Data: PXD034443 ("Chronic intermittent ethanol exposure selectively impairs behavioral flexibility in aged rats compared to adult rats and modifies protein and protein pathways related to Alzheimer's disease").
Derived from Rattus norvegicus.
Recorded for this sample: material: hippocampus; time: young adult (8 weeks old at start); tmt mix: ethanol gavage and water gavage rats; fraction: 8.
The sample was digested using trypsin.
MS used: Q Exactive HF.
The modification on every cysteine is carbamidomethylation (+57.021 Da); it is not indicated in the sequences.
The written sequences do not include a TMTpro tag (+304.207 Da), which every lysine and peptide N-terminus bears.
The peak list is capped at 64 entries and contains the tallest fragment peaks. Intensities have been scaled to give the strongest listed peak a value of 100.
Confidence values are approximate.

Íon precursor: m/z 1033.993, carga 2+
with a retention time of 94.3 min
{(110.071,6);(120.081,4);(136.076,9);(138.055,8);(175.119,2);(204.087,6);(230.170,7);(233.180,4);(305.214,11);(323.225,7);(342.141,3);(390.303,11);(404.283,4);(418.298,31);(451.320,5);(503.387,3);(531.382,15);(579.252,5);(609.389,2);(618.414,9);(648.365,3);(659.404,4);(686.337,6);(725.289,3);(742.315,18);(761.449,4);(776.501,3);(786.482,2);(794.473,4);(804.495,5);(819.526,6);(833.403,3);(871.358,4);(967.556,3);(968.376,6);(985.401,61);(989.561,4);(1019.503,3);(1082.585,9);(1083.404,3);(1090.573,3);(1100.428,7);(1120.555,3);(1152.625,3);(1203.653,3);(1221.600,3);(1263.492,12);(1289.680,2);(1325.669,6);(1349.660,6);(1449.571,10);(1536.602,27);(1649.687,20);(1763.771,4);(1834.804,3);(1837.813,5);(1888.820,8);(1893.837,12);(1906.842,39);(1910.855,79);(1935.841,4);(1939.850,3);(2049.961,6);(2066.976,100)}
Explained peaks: 136.076 imm Y; 175.119 y1; 305.214 intact tag; 342.141 y3-NH3; 390.303 a1; 418.298 b1; 503.387 a2; 531.382 b2; 579.252 y5; 618.414 b3; 725.289 y11^2; 742.315 y6; 776.501 a4; 786.482 b4-H2O; 804.495 b4; 871.358 y7; 967.556 b5; 968.376 y8-NH3; 985.401 y8; 1082.585 b6; 1083.404 y9-NH3; 1100.428 y9; 1263.492 y10; 1325.669 b8; 1449.571 y11; 1536.602 y12; 1649.687 y13; 2066.976 precursor
Top hit: LISWYDNEYGYSN[-17.0265]R
Confidence: more likely than not
Observed mass: 2065.971 Da